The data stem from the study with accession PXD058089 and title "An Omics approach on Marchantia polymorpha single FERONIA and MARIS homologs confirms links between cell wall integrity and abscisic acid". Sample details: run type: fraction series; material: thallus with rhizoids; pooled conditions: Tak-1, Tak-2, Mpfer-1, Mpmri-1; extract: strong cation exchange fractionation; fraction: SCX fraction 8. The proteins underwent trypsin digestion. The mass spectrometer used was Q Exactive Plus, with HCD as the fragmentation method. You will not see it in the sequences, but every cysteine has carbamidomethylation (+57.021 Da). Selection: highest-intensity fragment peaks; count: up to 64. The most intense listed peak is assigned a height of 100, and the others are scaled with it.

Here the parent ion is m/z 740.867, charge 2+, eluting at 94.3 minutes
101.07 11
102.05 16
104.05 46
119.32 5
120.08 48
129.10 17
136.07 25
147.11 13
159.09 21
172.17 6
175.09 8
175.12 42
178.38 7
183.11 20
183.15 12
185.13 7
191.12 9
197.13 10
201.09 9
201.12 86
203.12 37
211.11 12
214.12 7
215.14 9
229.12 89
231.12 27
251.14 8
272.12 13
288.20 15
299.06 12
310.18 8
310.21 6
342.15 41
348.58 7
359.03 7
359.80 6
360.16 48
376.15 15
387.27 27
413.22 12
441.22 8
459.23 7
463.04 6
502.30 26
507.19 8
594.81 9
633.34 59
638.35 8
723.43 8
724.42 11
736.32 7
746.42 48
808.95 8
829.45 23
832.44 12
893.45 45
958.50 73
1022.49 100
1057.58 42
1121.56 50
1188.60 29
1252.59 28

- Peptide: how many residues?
  A total of 12 residues.

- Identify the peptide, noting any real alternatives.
  1) EVMVEM(+15.99)IMDVLR (0.99)

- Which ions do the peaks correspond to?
    102.05 a1
  104.05 imm M
  175.12 y1
  201.12 a2
  203.12 int(VM-28)
  211.11 b2-18
  229.12 b2
  231.12 int(VM)
  288.20 y2
  342.15 b3-18
  360.16 b3
  376.15 int(VEM(+15.99))
  387.27 y3
  441.22 b4-18
  459.23 b4
  502.30 y4
  507.19 int(MVEM(+15.99))
  633.34 y5
  746.42 y6
  829.45 y7-64
  893.45 y7
  958.50 y8-64
  1022.49 y8
  1121.56 y9
  1188.60 y10-64

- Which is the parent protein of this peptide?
  Coatomer subunit beta (AXG93_369s1130, A0A176VSJ2), residues 312 to 323.

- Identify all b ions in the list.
  b2, b3 and b4.

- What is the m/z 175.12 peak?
  The ion y1 accounts for m/z 175.12: the last residue (R), charge 1+.

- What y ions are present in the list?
  y1, y2, y3, y4, y5, y6, y7, y8 and y9.